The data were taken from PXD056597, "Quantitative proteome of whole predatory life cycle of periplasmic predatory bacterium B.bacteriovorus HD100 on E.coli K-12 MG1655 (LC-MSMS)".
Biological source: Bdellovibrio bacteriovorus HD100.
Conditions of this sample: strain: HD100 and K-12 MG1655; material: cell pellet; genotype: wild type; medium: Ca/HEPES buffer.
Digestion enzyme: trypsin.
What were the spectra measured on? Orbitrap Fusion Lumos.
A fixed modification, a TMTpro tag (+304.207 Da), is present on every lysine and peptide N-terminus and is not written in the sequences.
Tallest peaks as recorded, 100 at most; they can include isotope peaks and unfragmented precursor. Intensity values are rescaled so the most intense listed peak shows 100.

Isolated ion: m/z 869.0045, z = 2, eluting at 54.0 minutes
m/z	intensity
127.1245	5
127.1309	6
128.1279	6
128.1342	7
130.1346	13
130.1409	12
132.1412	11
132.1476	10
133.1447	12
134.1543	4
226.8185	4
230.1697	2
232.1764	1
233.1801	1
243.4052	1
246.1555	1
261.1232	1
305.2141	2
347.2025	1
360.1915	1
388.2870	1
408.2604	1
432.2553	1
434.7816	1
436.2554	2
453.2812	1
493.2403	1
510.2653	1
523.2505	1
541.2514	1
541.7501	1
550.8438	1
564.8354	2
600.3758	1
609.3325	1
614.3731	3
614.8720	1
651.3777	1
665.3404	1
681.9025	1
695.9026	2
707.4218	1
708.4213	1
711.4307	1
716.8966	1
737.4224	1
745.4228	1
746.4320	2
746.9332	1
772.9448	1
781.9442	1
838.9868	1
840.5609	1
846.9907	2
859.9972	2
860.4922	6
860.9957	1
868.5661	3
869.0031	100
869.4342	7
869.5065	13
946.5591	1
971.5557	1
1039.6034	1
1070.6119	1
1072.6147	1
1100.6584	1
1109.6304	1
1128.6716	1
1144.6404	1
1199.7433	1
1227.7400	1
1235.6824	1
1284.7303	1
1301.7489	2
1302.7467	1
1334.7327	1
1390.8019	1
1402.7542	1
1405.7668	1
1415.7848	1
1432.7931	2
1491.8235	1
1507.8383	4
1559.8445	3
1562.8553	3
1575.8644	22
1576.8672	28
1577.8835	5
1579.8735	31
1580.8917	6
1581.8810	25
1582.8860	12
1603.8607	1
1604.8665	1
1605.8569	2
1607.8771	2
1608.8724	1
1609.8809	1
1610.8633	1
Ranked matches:
- MKPYVYTAR | 99%
Mods: only the fixed ones; Elemental formula: C68[13C]14H131N15[15N]4O19S; Calculated monoisotopic mass: 1735.9940 Da; Intensity explained: 56%; Backbone bonds with an ion: 6 of 8; Protein match: Small ribosomal subunit protein uS2 (rpsB, Q6MGY6); Position in protein: 27-35; Protein's organism: Bdellovibrio bacteriovorus; Precursor neutral mass: 1735.994 Da; Order not fixed by the main ion series: K2-Y4
Identified fragments: y2 (246.1555); y3 (347.2025); y4 (510.2653); y5 (609.3325); y8 (1301.7489); y8++ (651.3777); b1 (436.2554); b4 (1128.6716); b4++ (564.8354); b5 (1227.7400); b5++ (614.3731); b6 (1390.8019); b6++ (695.9026); b7++ (746.4320); b8++ (781.9442); y4-NH3 (493.2403); y8-NH3 (1284.7303); b7-H2O++ (737.4224); b8-H2O++ (772.9448); a1 (408.2604); a2 (840.5609); a5 (1199.7433); parent-H2O++ (859.9972); parent-NH3++ (860.4922); parent++ (869.0031); cleaved tag (305.2141); reporter ion (127.1245); reporter ion (127.1309); reporter ion (128.1279); reporter ion (128.1342); reporter ion (130.1346); reporter ion (130.1409); reporter ion (132.1412); reporter ion (132.1476); reporter ion (133.1447); reporter ion (134.1543); b5++ 13C (614.8720); b7++ 13C (746.9332); parent-NH3++ 13C (860.9957); parent++ 13C (869.5065); y8 13C (1302.7467)